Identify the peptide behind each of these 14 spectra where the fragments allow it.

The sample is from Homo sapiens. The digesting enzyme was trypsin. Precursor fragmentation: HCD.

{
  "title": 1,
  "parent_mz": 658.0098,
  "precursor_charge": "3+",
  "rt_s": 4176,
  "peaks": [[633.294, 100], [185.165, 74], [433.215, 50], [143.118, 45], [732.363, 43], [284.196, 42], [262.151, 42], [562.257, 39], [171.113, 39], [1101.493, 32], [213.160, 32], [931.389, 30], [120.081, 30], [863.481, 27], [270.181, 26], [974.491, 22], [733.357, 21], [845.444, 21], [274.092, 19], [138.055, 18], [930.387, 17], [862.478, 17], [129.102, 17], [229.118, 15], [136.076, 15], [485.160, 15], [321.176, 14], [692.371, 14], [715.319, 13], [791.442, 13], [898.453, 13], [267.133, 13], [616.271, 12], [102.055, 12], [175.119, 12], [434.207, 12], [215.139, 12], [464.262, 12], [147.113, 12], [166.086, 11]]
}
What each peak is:
| m/z | ion |
|---|---|
| 633.294 | y6 |
| 185.165 | internal-VI-CO |
| 433.215 | y4 |
| 143.118 | a2 |
| 732.363 | y7 |
| 284.196 | b3 |
| 262.151 | y2 |
| 562.257 | y5 |
| 171.113 | b2 |
| 213.160 | internal-VI |
| 974.491 | y9 |
| 845.444 | y8 |
| 229.118 | internal-VE |
| 898.453 | b9 |
| 616.271 | y6-NH3 |
| 102.055 | E immonium |
| 175.119 | y1 |
Top candidate: AVILQGSNDVELVAEGNSR picked at isotope +1 - 90%
Molecular formula: C82H139N25O31 | Bond coverage: 11 of 18 | Source protein: Collagen alpha-2(I) chain (COL1A2, P08123)

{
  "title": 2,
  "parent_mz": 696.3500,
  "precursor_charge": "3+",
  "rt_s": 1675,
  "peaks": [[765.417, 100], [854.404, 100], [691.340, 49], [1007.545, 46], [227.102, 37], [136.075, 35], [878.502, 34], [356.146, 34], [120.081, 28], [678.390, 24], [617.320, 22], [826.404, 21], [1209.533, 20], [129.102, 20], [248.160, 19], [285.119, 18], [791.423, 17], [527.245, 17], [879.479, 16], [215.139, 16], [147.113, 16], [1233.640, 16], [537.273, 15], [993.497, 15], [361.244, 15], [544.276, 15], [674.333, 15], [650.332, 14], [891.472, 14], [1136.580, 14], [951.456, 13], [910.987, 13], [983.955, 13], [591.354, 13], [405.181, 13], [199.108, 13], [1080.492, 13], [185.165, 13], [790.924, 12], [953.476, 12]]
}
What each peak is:
| m/z | ion |
|---|---|
| 765.417 | y7 |
| 854.404 | b7 |
| 1007.545 | y9 |
| 227.102 | internal-PE |
| 878.502 | y8 |
| 356.146 | internal-PEE |
| 120.081 | F immonium |
| 678.390 | y6 |
| 617.320 | y11^2 |
| 826.404 | a7 |
| 1209.533 | b10 |
| 129.102 | y1-H2O |
| 248.160 | y2 |
| 215.139 | internal-LT |
| 147.113 | y1 |
| 1233.640 | y11 |
| 361.244 | y3 |
| 1136.580 | y10 |
| 951.456 | b8 |
| 591.354 | y5 |
| 405.181 | internal-SSMV |
| 199.108 | internal-PE-CO |
| 1080.492 | b9 |
Top candidate: [Carbamyl]-GETKTFFPEEISSMVLTK - 99%
Molecular formula: C93H147N21O31S | Error: -0.5 ppm | Bond coverage: 10 of 17 | Source protein: Heat shock-related 70 kDa protein 2 (HSPA2, P54652)

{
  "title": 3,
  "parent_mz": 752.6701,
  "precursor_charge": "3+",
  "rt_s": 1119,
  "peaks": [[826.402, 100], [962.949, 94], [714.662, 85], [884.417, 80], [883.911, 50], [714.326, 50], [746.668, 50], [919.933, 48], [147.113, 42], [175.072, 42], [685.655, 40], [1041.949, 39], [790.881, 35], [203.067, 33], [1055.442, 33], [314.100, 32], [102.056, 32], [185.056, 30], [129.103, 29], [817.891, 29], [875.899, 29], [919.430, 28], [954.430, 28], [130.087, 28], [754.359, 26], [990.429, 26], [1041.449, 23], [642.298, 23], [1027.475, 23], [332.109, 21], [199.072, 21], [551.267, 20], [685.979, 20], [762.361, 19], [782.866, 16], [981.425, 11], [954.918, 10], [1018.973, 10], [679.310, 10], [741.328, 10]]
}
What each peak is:
| m/z | ion |
|---|---|
| 826.402 | y17^2 |
| 962.949 | y20^2 |
| 714.662 | y22^3 M+1 |
| 884.417 | y18^2 M+1 |
| 883.911 | y18^2 |
| 714.326 | y22^3 |
| 746.668 | precursor-H2O^3 |
| 919.933 | y19^2 M+1 |
| 147.113 | y1 |
| 175.072 | a2 |
| 790.881 | y16^2 |
| 203.067 | b2 |
| 1055.442 | b22^2 |
| 314.100 | b3-H2O |
| 102.056 | E immonium |
| 185.056 | b2-H2O |
| 129.103 | y1-H2O |
| 817.891 | y17-NH3^2 |
| 919.430 | y19^2 |
| 954.430 | y20-NH3^2 |
| 130.087 | y1-NH3 |
| 642.298 | y20^3 |
| 1027.475 | y21^2 |
| 332.109 | b3 |
| 762.361 | y15^2 |
| 981.425 | b21-NH3^2 |
| 679.310 | y7-H2O |
Top candidate: DSESADAGGAQRGNSRASSSSMK - 90%
Molecular formula: C84H142N32O39S | Error: +2.3 ppm | Bond coverage: 9 of 22 | Source protein: Sorting nexin-9 (SNX9, Q9Y5X1)

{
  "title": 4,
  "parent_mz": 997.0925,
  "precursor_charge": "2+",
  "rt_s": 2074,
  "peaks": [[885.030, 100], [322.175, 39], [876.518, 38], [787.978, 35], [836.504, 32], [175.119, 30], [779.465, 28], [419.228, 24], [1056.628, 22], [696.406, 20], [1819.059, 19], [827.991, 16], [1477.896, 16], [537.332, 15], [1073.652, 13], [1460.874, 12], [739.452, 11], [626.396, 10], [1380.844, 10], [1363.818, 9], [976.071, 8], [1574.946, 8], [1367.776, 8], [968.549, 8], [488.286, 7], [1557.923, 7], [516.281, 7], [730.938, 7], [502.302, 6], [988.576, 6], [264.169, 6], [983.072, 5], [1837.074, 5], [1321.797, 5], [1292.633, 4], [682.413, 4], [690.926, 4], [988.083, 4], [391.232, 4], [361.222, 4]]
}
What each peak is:
| m/z | ion |
|---|---|
| 885.030 | y16^2 |
| 322.175 | b3 |
| 876.518 | y16-NH3^2 |
| 787.978 | y14^2 |
| 836.504 | y15^2 |
| 175.119 | y1 |
| 779.465 | y14-NH3^2 |
| 419.228 | b4 |
| 1056.628 | y9-NH3 |
| 1819.059 | b17 |
| 827.991 | y15-NH3^2 |
| 1477.896 | y13 |
| 537.332 | y9^2 |
| 1073.652 | y9 |
| 1460.874 | y13-NH3 |
| 739.452 | y13^2 |
| 626.396 | y5 |
| 1380.844 | y12 |
| 1363.818 | y12-NH3 |
| 1574.946 | y14 |
| 1367.776 | b13 |
| 488.286 | a5 |
| 1557.923 | y14-NH3 |
| 516.281 | b5 |
| 730.938 | y13-NH3^2 |
| 502.302 | internal-PPPPI |
| 988.576 | precursor-NH3^2 |
| 682.413 | y12-NH3^2 |
| 690.926 | y12^2 |
| 988.083 | precursor-H2O^2 |
| 391.232 | a4 |
Top candidate: [Gln->pyro-Glu]-QLPPPPPPIPPPRPLIQR - 90%
Molecular formula: C96H153N25O21 | Error: +1.6 ppm | Bond coverage: 8 of 17 | Source protein: E3 ubiquitin-protein ligase RBBP6 (RBBP6, Q7Z6E9)

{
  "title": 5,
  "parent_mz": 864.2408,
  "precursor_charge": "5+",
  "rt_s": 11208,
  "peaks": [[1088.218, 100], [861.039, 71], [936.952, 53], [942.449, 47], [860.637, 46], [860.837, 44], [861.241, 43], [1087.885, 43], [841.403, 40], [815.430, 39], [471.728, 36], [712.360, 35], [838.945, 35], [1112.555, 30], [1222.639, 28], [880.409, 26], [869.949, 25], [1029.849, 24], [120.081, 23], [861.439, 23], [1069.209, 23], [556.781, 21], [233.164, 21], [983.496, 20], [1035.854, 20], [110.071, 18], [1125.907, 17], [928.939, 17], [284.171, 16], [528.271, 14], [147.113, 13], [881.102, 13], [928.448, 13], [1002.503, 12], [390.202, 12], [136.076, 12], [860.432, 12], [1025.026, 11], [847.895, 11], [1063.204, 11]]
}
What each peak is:
| m/z | ion |
|---|---|
| 1088.218 | b29^3 M+1 |
| 861.039 | precursor-NH3^5 M+2 |
| 936.952 | b15^2 |
| 942.449 | y8 |
| 860.637 | precursor-NH3^5 |
| 860.837 | precursor-NH3^5 M+1 |
| 861.241 | precursor-NH3^5 M+3 |
| 1087.885 | b29^3 |
| 841.403 | y7 |
| 815.430 | y23^3 |
| 471.728 | y8^2 |
| 712.360 | y6 |
| 838.945 | y16^2 |
| 1112.555 | y10 |
| 1222.639 | y23^2 |
| 880.409 | b14^2 |
| 120.081 | F immonium |
| 556.781 | y10^2 |
| 233.164 | a2 |
| 1035.854 | b27^3 |
| 110.071 | H immonium |
| 284.171 | y2 |
| 528.271 | y9^2 |
| 147.113 | y1 |
| 390.202 | b3 |
| 136.076 | Y immonium |
| 860.432 | precursor-H2O^5 |
Top candidate: LFEYKEDSKLDYNNIPTVVFSHPPIGTVGLTEDEAIHK picked at isotope +1 - 90%
Molecular formula: C197H299N47O62 | Bond coverage: 12 of 37 | Source protein: Glutathione reductase, mitochondrial (GSR, P00390)

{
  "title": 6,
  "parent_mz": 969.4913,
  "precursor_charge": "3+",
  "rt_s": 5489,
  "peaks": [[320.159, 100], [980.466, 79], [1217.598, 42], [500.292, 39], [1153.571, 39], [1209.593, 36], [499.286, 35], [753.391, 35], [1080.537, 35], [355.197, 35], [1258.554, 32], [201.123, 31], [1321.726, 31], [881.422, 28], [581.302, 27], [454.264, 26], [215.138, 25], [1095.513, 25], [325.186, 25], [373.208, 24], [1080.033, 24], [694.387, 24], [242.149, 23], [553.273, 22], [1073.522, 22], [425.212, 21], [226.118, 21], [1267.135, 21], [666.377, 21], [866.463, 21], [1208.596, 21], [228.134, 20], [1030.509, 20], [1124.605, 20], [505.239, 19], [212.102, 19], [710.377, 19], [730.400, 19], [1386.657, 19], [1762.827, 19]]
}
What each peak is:
| m/z | ion |
|---|---|
| 980.466 | y8 |
| 1217.598 | y20^2 |
| 1153.571 | y19^2 |
| 1080.537 | y18^2 M+1 |
| 355.197 | b4-H2O |
| 1258.554 | y10 |
| 881.422 | y14^2 |
| 454.264 | b5-H2O |
| 373.208 | b4 |
| 1080.033 | y18^2 |
| 425.212 | y3 |
| 1267.135 | y21^2 |
| 1208.596 | y20-H2O^2 |
| 1030.509 | y17^2 |
| 1386.657 | y11 |
Top candidate: SALTVQFVQGIFVEKYDPTIEDSYR picked at isotope +1 - 90%
Molecular formula: C133H201N31O42 | Bond coverage: 10 of 24

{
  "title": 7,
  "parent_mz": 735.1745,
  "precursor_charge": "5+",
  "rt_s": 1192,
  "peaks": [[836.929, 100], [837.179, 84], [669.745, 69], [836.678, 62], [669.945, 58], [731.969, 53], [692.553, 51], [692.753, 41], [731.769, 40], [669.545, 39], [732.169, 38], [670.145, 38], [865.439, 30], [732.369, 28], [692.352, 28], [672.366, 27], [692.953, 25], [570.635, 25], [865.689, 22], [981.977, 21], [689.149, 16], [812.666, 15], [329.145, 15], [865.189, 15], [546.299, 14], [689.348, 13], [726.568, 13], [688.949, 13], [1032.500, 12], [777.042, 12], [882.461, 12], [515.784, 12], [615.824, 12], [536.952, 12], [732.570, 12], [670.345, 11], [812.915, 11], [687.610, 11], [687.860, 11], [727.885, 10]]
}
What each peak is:
| m/z | ion |
|---|---|
| 669.745 | y30^5 M+1 |
| 669.945 | y30^5 M+2 |
| 731.969 | precursor-NH3^5 M+1 |
| 692.553 | y31^5 M+1 |
| 692.753 | y31^5 M+2 |
| 731.769 | precursor-NH3^5 |
| 669.545 | y30^5 |
| 732.169 | precursor-NH3^5 M+2 |
| 670.145 | y30^5 M+3 |
| 732.369 | precursor-NH3^5 M+3 |
| 692.352 | y31^5 |
| 672.366 | y11^2 |
| 692.953 | y31^5 M+3 |
| 570.635 | y14^3 |
| 981.977 | b19^2 |
| 329.145 | b3 |
| 546.299 | y4 |
| 1032.500 | b20^2 |
| 777.042 | b22^3 |
| 882.461 | y23^3 |
| 515.784 | y8^2 |
| 615.824 | y10^2 |
| 536.952 | y13^3 |
| 727.885 | y12-NH3^2 |
Top candidate: DVNPGGKEETPGQRPAVTETHQLAELNEKKNER - 90%
Molecular formula: C153H251N49O56 | Error: +1.7 ppm | Bond coverage: 9 of 32 | Source protein: Serine/arginine repetitive matrix protein 2 (SRRM2, Q9UQ35)

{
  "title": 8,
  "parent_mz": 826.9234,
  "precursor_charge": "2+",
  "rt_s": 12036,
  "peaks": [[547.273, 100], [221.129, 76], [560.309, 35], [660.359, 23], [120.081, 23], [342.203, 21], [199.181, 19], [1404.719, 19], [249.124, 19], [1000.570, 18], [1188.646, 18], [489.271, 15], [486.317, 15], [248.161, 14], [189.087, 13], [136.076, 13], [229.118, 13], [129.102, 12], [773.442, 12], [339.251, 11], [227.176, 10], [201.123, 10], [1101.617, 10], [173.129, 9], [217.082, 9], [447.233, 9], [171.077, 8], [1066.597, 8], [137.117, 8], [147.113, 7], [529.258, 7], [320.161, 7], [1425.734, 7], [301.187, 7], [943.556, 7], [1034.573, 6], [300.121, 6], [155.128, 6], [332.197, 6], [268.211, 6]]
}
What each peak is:
| m/z | ion |
|---|---|
| 547.273 | y5 |
| 221.129 | a2 |
| 660.359 | y6 |
| 120.081 | F immonium |
| 199.181 | internal-LL-CO |
| 1404.719 | y14 |
| 249.124 | b2 |
| 1000.570 | y10 |
| 1188.646 | y12 |
| 248.161 | y2 |
| 189.087 | internal-TS |
| 129.102 | y1-H2O |
| 773.442 | y7 |
| 227.176 | internal-LL |
| 1101.617 | y11 |
| 217.082 | internal-N[Deamidated]T |
| 171.077 | internal-TS-H2O |
| 147.113 | y1 |
| 529.258 | y5-H2O |
| 943.556 | y9 |
| 300.121 | internal-PSD |
Top candidate: TFN[Deamidated]TSTGGLLLPSDTK - 99%
Molecular formula: C72H117N17O27 | Error: +1.1 ppm | Bond coverage: 10 of 15 | Source protein: X-ray repair cross-complementing protein 6 (XRCC6, P12956)

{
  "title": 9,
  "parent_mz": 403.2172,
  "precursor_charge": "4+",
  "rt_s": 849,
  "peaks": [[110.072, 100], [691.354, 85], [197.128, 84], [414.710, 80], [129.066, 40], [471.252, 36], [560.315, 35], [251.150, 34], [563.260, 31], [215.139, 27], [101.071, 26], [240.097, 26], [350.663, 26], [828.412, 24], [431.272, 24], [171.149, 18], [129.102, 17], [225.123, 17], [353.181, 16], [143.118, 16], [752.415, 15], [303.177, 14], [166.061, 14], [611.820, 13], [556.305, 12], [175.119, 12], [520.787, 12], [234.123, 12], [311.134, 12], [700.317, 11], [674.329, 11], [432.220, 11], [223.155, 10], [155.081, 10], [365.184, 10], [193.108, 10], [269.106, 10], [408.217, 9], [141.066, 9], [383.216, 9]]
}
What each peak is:
| m/z | ion |
|---|---|
| 110.072 | H immonium |
| 691.354 | y5 |
| 414.710 | y6^2 |
| 471.252 | y7^2 |
| 560.315 | y4 |
| 251.150 | internal-LH |
| 215.139 | a2 |
| 101.071 | Q immonium |
| 828.412 | y6 |
| 431.272 | y3 |
| 129.102 | y1-H2O |
| 225.123 | b2-H2O |
| 353.181 | b3-H2O |
| 611.820 | y10-NH3^2 |
| 556.305 | y9^2 |
| 520.787 | y8^2 |
| 674.329 | y5-NH3 |
| 223.155 | internal-LH-CO |
| 269.106 | internal-HM |
Top candidate: ELQQAVLHMEQRK - 99%
Molecular formula: C68H116N22O21S | Error: -0.6 ppm | Bond coverage: 7 of 12 | Source protein: Nucleobindin-1 (NUCB1, Q02818)

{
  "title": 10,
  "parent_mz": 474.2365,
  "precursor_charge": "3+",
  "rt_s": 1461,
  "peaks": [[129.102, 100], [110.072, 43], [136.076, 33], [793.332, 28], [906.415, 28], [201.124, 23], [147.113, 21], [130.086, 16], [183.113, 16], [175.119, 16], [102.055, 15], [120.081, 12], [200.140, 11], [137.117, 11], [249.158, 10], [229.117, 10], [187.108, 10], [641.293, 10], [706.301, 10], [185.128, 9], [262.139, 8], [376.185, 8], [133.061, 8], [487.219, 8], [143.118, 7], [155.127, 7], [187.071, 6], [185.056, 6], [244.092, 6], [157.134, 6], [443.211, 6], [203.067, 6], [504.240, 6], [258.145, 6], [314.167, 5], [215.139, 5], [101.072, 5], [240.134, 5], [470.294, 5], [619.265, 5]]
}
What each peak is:
| m/z | ion |
|---|---|
| 129.102 | y1-H2O |
| 793.332 | y7 |
| 906.415 | y8 |
| 201.124 | a2 |
| 147.113 | y1 |
| 130.086 | y1-NH3 |
| 229.117 | b2 |
| 706.301 | y6 |
| 262.139 | y2 |
| 376.185 | y3 |
| 487.219 | y4-NH3 |
| 504.240 | y4 |
| 258.145 | b5^2 |
| 101.072 | Q immonium |
| 619.265 | y5 |
Top candidate: LDSAKLSSDQNDK - 99%
Molecular formula: C57H97N17O25 | Error: +2.5 ppm | Bond coverage: 9 of 12 | Source protein: Lamin-B2 (LMNB2, Q03252)

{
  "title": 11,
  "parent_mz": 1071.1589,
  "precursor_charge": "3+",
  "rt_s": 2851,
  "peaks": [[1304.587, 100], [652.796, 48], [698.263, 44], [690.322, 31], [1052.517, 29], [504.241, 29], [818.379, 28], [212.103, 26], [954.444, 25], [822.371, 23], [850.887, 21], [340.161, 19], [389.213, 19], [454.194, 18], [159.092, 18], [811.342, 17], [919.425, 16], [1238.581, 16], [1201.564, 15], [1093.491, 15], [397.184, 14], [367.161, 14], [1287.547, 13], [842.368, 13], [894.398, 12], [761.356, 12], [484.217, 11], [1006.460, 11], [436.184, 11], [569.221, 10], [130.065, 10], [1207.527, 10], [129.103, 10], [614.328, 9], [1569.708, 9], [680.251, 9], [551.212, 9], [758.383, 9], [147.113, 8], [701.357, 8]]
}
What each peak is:
| m/z | ion |
|---|---|
| 1304.587 | y12 |
| 652.796 | y12^2 |
| 698.263 | b7 |
| 690.322 | y5 |
| 1052.517 | b10 |
| 504.241 | y4 |
| 818.379 | y7 |
| 212.103 | internal-PN |
| 954.444 | b18^2 |
| 822.371 | y15^2 |
| 850.887 | y16^2 |
| 340.161 | internal-PNQ |
| 389.213 | y3 |
| 454.194 | b5 |
| 159.092 | W immonium |
| 811.342 | b8 |
| 919.425 | y8 |
| 1238.581 | b12 |
| 1093.491 | y10 |
| 397.184 | internal-GPNQ |
| 367.161 | b4 |
| 1287.547 | y12-NH3 |
| 842.368 | y16-NH3^2 |
| 894.398 | y17^2 |
| 761.356 | y6 |
| 1006.460 | y9 |
| 436.184 | b5-H2O |
| 569.221 | b6 |
| 1207.527 | y11 |
| 129.103 | y1-H2O |
| 680.251 | b7-H2O |
| 551.212 | b6-H2O |
| 147.113 | y1 |
Top candidate: [Gln->pyro-Glu]-QPTGSDELKIGEWSGPNQPNSSTGAWDNQK - 99%
Molecular formula: C137H203N39O51 | Error: +1.8 ppm | Bond coverage: 21 of 29 | Source protein: Trinucleotide repeat-containing gene 6B protein (TNRC6B, Q9UPQ9)

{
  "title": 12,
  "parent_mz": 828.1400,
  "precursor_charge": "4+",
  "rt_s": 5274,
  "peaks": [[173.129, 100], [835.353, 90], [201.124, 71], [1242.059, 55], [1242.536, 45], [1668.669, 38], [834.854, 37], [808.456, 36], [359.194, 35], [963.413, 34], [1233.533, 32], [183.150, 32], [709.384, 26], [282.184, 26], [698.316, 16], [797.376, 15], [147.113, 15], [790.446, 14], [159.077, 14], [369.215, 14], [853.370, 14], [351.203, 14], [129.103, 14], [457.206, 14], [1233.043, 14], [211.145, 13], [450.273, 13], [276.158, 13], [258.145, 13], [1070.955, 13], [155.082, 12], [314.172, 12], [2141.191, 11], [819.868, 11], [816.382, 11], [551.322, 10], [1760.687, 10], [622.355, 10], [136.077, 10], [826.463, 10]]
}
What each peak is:
| m/z | ion |
|---|---|
| 173.129 | a2 |
| 835.353 | y7-H2O |
| 201.124 | b2 |
| 1242.059 | y24^2 |
| 1668.669 | y15 |
| 834.854 | y15^2 |
| 808.456 | b9-H2O |
| 359.194 | b4 |
| 963.413 | y18^2 |
| 1233.533 | y24-NH3^2 |
| 183.150 | internal-PI-CO |
| 709.384 | b8-H2O |
| 282.184 | internal-PIA |
| 147.113 | y1 |
| 159.077 | internal-GT |
| 369.215 | internal-GTPI |
| 853.370 | y7 |
| 129.103 | y1-H2O |
| 457.206 | internal-PGSTN |
| 1233.043 | y24-H2O^2 |
| 211.145 | internal-PI |
| 276.158 | y2 |
| 258.145 | b3 |
| 1070.955 | y20^2 |
| 155.082 | internal-PG |
| 551.322 | b6-H2O |
| 622.355 | b7-H2O |
| 826.463 | b9 |
Top candidate: TVGTPIASVPGSTNTGTVPGSEKDSDSMETEEK picked at isotope +1 - 55%; else TVGTPIASVPGSTN[Deamidated]TGTVPGSEKDSDSMETEEK - 35%
Source protein: 26S proteasome non-ATPase regulatory subunit 1 (PSMD1, Q99460)

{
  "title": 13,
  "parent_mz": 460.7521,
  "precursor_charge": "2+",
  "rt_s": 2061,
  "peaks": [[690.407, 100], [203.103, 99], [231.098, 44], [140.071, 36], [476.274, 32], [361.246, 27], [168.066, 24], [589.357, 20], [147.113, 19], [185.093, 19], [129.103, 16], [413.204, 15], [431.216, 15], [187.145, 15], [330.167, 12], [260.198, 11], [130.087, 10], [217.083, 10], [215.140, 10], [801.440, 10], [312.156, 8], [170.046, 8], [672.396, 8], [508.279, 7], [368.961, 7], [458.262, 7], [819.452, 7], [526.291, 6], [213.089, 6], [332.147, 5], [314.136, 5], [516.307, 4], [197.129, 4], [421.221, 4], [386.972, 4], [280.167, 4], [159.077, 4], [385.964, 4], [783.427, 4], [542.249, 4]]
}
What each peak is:
| m/z | ion |
|---|---|
| 690.407 | y6 |
| 203.103 | a2 |
| 231.098 | b2 |
| 476.274 | y4 |
| 361.246 | y3 |
| 589.357 | y5 |
| 147.113 | y1 |
| 129.103 | y1-H2O |
| 431.216 | internal-TIDT |
| 187.145 | internal-TI-CO |
| 330.167 | internal-TID |
| 260.198 | y2 |
| 130.087 | y1-NH3 |
| 217.083 | internal-DT |
| 215.140 | internal-TI |
| 801.440 | y7-H2O |
| 312.156 | internal-TID-H2O |
| 672.396 | y6-H2O |
| 458.262 | y4-H2O |
| 819.452 | y7 |
| 213.089 | b2-H2O |
| 332.147 | b3 |
| 314.136 | b3-H2O |
| 197.129 | internal-TI-H2O |
| 542.249 | b5-H2O |
Top candidate: TETIDTLK - 99%
Molecular formula: C39H69N9O16 | Error: +3.7 ppm | Bond coverage: 7 of 7 | Source protein: Kinesin-like protein KIF15 (KIF15, Q9NS87)

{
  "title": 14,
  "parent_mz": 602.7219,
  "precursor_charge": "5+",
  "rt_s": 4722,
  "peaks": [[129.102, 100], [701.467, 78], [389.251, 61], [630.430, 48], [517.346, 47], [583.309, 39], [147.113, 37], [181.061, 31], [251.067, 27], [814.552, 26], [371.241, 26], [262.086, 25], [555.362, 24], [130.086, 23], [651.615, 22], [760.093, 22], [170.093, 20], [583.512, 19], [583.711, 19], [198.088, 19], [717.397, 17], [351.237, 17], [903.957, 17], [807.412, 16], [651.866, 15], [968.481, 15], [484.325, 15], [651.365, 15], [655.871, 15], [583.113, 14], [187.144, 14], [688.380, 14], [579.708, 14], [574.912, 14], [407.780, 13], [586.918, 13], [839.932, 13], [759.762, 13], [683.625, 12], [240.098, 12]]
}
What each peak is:
| m/z | ion |
|---|---|
| 129.102 | y1-H2O |
| 701.467 | y7 |
| 389.251 | y4 |
| 630.430 | y6 |
| 517.346 | y5 |
| 147.113 | y1 |
| 814.552 | y8 |
| 371.241 | y4-H2O |
| 262.086 | b2 |
| 130.086 | y1-NH3 |
| 760.093 | y20^3 M+1 |
| 198.088 | b2-CH4SO |
| 351.237 | y7^2 |
| 407.780 | y8^2 |
| 759.762 | y20^3 |
Top candidate: NM[Oxidation]EQTIKDLQHRLDEAEQIALKGGKK - 90%
Molecular formula: C127H217N39O43S | Error: +0.6 ppm | Bond coverage: 8 of 25